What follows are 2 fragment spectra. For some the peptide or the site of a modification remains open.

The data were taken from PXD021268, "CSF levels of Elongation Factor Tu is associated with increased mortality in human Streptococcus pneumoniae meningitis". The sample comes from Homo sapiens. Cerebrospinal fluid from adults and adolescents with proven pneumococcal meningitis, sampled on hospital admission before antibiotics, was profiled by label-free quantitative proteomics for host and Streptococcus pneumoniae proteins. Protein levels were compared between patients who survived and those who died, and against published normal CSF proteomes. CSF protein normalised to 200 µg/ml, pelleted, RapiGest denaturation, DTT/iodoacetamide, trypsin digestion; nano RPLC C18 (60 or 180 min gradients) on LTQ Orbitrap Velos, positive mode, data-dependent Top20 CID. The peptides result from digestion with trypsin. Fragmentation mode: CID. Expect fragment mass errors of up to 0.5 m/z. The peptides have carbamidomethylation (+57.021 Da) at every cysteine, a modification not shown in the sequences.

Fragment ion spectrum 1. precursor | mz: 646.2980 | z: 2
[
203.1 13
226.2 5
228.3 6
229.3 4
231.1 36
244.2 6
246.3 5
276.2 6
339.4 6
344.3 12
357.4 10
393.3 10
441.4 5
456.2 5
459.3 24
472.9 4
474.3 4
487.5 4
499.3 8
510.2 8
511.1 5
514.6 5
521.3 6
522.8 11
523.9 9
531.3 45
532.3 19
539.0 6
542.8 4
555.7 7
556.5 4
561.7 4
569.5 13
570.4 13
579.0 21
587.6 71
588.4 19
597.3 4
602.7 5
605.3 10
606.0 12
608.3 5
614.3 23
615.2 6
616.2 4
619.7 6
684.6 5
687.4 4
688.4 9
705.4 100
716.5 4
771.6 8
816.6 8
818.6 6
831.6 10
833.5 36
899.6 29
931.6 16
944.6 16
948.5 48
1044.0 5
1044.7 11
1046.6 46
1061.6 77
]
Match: TEIDKPSQM(+15.99)QV
ID confidence: very strong, 99%
Other candidates: -
Formula: C53H90N14O21S
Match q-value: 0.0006
From protein: Fibronectin (FN1, P02751)
Position in protein: 1631-1641
Specificity: one end was not made by the enzyme
Matched peaks: 246.3: y2; 393.3: y3; 521.3: y4; 608.3: y5; 705.4: y6; 833.5: y7; 948.5: y8; 1061.6: y9; 531.3: y9++; 231.1: b2; 344.3: b3; 459.3: b4; 684.6: b6; 771.6: b7; 899.6: b8; 1046.6: b9; 228.3: y2-H2O; 687.4: y6-H2O; 688.4: y6-NH3; 1044.7: y9-NH3; 203.1: a2

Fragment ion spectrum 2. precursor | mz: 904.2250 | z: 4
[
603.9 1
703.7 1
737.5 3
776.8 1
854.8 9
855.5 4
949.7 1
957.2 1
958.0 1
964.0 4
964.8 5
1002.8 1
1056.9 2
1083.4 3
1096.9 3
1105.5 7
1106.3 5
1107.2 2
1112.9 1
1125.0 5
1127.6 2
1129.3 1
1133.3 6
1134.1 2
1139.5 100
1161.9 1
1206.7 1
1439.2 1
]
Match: no confident match